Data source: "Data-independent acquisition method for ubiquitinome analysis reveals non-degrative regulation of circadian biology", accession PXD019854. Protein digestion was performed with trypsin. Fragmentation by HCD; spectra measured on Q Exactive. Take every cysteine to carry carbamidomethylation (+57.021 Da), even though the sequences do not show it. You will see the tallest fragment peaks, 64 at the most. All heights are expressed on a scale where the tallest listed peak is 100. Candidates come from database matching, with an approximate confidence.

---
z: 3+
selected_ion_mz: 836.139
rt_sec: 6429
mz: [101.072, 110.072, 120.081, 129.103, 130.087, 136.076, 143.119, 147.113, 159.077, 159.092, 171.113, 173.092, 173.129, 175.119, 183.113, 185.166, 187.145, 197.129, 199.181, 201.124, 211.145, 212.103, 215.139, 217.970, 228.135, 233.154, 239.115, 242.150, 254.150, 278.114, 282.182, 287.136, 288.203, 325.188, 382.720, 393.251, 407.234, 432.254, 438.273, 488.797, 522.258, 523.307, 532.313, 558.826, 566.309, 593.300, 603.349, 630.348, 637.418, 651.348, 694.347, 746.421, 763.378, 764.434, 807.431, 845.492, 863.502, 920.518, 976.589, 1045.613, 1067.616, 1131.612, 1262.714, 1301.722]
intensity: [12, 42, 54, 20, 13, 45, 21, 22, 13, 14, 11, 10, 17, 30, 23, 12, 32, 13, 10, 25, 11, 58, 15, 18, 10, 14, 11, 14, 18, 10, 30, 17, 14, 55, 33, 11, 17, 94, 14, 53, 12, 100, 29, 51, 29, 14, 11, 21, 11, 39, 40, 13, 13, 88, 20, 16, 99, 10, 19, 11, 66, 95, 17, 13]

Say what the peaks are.
147.113 y1
407.234 y3
522.258 y4
593.300 y5
694.347 y6
807.431 y7
920.518 y8
1131.612 y10
566.309 y10++
1301.722 y12
239.115 b2
651.348 b6
764.434 b7
382.720 b7++
863.502 b8
432.254 b8++
976.589 b9
488.797 b9++
532.313 b10++
603.349 b12++
1262.714 b13
129.103 y1-H2O
130.087 y1-NH3
630.348 y6-CH4SO
1067.616 y10-CH4SO
746.421 b7-H2O
845.492 b8-H2O
1045.613 b10-H2O
523.307 b10-H2O++
558.826 b11-H2O++
143.119 internal GI-CO
159.077 internal SA
171.113 internal GI
173.092 internal TA
173.129 internal IS-CO
183.113 internal IS-H2O
187.145 internal TI-CO
197.129 internal TI-H2O
201.124 internal IS
211.145 internal IP
212.103 internal PN
215.139 internal TI
228.135 internal NL
242.150 internal AGI
287.136 internal SAAG
325.188 internal IPN
438.273 internal IPNL
110.072 immonium H

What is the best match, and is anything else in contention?
HTILADIVISAAGIPNLITADM[+15.9949]IK 99%